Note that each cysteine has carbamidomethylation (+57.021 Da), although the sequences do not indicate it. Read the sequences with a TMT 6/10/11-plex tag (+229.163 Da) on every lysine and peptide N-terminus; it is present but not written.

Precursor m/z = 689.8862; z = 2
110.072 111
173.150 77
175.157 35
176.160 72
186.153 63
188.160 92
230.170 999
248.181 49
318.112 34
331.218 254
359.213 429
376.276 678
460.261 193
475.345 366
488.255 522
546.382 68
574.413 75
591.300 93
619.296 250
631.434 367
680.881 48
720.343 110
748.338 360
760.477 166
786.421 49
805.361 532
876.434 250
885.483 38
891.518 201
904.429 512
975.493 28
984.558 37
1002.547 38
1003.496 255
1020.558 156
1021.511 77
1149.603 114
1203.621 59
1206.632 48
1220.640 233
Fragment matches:
y1 376.276
y2 475.345
y3 574.413
y4 631.434
y5 760.477
y6 891.518
y7 1020.558
b1 359.213
b2 488.255
b3 619.296
b4 748.338
b5 805.361
b6 904.429
b7 1003.496
y7-H2O 1002.547
a1 331.218
a2 460.261
a3 591.300
a4 720.343
a6 876.434
prec-H2O^2 680.881
internal-MEG 318.112
whole tag 230.170
Candidate peptides:
#1 EEMEGVVK - 99%
PTMs: only the fixed ones
Molecular formula: C54[13C]8H105N11[15N]2O19S
Error: -0.1 ppm
Explained intensity: 85%
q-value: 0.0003
Species: Homo sapiens
Neutral mass: 1377.758 Da
Order not fixed by the main ion series: none

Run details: Sample: Homo sapiens. Sample conditions: material: lysate mix of HEK293, K-562, HepG2 cells and placenta; method: kinobeads pull-down, TMT labelled. Proteolytic enzyme: trypsin.